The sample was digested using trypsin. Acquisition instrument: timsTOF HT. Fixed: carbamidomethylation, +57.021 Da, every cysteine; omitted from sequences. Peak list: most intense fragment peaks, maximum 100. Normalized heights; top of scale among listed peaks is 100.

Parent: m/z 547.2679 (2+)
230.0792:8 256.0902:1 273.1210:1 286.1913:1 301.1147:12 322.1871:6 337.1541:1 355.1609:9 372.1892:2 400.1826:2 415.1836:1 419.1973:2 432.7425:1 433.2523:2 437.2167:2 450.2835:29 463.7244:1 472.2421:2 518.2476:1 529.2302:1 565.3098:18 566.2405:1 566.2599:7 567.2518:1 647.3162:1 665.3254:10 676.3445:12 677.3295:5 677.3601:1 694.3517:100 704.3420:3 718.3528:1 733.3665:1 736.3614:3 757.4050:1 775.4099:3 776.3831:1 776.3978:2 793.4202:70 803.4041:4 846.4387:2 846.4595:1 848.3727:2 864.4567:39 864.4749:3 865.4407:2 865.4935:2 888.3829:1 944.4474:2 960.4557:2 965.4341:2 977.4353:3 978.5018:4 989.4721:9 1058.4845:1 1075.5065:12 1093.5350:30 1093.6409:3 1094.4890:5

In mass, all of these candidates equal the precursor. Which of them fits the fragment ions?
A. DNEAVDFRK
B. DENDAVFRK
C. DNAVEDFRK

Select C (DNAVEDFRK). Totals of matched b and y ions: 6 for A, 2 for B and 10 for C.

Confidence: 0.99
Ions assigned:
y5	694.35
y6	793.42
y7	864.46
precursor	1093.54
y3	450.28
y4	565.31
y5-H2O	676.34
b3	301.11
b2	230.08
y5-NH3	677.33
y8	978.50
y6-H2O	775.41
y6-NH3	776.40
a4	372.19
b4	400.18
y3-NH3	433.25
internal-AVED	415.18
b5	529.23
a3	273.12
y2-NH3	286.19